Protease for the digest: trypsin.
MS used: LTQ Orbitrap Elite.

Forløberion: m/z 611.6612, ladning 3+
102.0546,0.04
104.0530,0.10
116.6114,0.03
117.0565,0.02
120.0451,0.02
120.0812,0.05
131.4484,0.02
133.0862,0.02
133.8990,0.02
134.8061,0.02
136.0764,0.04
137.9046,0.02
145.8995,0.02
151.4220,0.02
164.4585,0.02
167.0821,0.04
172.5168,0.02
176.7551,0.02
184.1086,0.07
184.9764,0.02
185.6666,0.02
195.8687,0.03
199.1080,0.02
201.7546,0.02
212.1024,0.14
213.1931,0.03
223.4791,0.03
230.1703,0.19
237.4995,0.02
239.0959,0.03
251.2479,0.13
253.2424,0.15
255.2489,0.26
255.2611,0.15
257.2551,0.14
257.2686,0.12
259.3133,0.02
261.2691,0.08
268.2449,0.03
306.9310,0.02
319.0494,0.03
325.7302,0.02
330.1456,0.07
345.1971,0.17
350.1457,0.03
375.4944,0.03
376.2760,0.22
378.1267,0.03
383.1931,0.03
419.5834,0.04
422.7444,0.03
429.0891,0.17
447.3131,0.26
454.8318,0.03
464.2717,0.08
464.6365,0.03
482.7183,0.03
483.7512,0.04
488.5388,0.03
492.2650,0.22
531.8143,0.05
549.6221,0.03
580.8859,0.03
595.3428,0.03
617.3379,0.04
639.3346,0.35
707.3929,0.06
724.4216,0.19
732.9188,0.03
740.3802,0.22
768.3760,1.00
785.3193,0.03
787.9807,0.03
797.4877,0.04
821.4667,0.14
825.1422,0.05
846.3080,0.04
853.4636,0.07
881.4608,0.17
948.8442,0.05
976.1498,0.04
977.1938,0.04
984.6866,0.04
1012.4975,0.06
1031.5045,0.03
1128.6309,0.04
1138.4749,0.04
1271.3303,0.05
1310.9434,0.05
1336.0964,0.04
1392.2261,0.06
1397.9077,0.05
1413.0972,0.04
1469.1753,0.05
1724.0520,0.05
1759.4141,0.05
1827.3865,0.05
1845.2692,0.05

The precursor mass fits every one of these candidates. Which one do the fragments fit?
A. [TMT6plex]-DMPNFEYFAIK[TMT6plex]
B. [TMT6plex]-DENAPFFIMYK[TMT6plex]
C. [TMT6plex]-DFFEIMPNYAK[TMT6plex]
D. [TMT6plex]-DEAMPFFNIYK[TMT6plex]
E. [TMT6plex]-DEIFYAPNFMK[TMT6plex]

C.

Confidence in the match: near certain
Peak identities: immonium E = 102.0546, immonium M = 104.0530, immonium F = 120.0812, immonium Y = 136.0764, internal PN-CO = 184.1086, internal PN = 212.1024, cleaved tag = 230.1703, b1 = 345.1971, y1 = 376.2760, y2 = 447.3131, a2 = 464.2717, b2 = 492.2650, b3 = 639.3346, y4-NH3 = 707.3929, y4 = 724.4216, a4 = 740.3802, b4 = 768.3760, y5 = 821.4667, a5 = 853.4636, b5 = 881.4608, b6 = 1012.4975